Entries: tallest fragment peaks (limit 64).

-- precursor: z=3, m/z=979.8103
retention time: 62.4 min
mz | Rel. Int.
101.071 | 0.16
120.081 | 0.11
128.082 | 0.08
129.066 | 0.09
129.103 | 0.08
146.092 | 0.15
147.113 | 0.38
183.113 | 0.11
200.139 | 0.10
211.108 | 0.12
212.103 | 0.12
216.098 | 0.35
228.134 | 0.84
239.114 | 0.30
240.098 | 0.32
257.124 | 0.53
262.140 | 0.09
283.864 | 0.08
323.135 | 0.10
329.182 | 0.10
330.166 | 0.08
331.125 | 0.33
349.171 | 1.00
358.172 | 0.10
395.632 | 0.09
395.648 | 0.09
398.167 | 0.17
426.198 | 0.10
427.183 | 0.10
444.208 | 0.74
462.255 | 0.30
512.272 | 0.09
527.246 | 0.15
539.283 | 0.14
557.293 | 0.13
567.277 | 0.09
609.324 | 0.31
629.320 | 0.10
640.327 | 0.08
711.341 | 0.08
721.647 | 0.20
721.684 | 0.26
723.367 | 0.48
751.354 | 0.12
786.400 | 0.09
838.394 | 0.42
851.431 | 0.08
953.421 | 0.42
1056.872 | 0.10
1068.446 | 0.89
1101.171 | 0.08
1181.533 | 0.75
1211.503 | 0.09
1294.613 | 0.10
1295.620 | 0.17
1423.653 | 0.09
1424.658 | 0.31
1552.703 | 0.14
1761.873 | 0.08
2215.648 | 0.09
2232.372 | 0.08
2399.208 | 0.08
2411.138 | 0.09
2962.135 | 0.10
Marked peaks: y1 +K 147.113, y2 +D 262.140, y3 +S 349.171, y4 +I 462.255, y5 +F 609.324, y6 +N 723.367, y7 +N[Deamidated] 838.394, y8 +D 953.421, y9 +D 1068.446, y10 +L 1181.533, y11 +L 1294.613, y12 +E 1423.653, y13 +E 1552.703, b12++ 629.320, y1-H2O 129.103, internal-GA-CO 101.071, internal-GA 129.066, internal-AK 200.139, internal-NT 216.098, internal-IN 228.134, internal-INT 329.182, internal-TDI 330.166, internal-NTD 331.125, internal-INTD 444.208, immonium F 120.081
Potential peptides:
* DDLKINTDITGAKEELLDDN[Deamidated]NFISDK: high, 95%
* DDLKINTDITGAKEELLDDNN[Deamidated]FISDK: very low, 5%
Localization is not certain.
Monoisotopic mass: 2936.4139 Da
Precursor mass error: -1.6 ppm
From protein: Zinc finger protein 644 (ZNF644, Q9H582)
Residues: 27-52
Taxon: Homo sapiens
Measured neutral mass: 2936.409 Da
Residues the ladder does not order: D1-A12

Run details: Sample: Homo sapiens. U2OS cells expressing lysine-deficient tagged SUMO; SUMO conjugates purified, digested, SUMO-modified peptides enriched and analysed unfractionated and in fractions by nanoLC-MS/MS on a Q Exactive HF. Fragmentation: HCD.